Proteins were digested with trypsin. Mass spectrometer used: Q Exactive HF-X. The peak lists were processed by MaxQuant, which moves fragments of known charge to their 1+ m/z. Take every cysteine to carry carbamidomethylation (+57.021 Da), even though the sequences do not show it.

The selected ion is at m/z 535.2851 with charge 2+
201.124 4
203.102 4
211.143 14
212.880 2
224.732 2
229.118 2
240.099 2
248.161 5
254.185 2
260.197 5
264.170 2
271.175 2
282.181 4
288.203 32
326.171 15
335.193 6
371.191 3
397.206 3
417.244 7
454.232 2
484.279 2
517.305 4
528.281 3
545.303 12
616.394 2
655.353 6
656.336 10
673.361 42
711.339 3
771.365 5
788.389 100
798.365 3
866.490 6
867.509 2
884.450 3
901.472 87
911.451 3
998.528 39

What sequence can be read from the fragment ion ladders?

For the precursor at m/z 535.2851 in charge state 2+, the neutral mass is 1068.556 Da.

We read the y series from the C-terminus, starting from water plus a proton (19.018):
y2 288.203: +269.185 = possibly L/I + R (order not shown)
y3 417.244: +129.041 = E
y4 545.303: +128.059 = Q
y5 673.361: +128.058 = Q
y6 788.389: +115.028 = D
y7 901.472: +113.083 = L/I
y8 998.528: +97.056 = P
From the final y ion to the full peptide (MH+): 71.03 = A

Take a proton (1.007) as the start and read the b series from the N-terminus:
b 282.181: +281.174 = unidentified residues
b 397.206: +115.025 = D

Result: APLDQQE<269.185>, incomplete where a mass is shown. I and L are not distinguished.

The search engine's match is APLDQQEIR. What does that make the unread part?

IR weighs 269.185, for the gap of 269.185.
Whole peptide: calculated 1068.556 Da, measured 1068.556.

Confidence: 99%
Peak assignments: 201.124: int. LD-CO; 211.143: int. PL; 229.118: int. LD; 254.185: a3; 264.170: b3-H2O; 271.175: y2-NH3; 282.181: b3; 288.203: y2; 326.171: int. PLD; 371.191: int. QEI; 397.206: b4; 417.244: y3; 454.232: int. PLDQ; 528.281: y4-NH3; 545.303: y4; 655.353: y5-H2O; 656.336: y5-NH3; 673.361: y5; 771.365: y6-NH3; 788.389: y6; 884.450: y7-NH3; 901.472: y7; 998.528: y8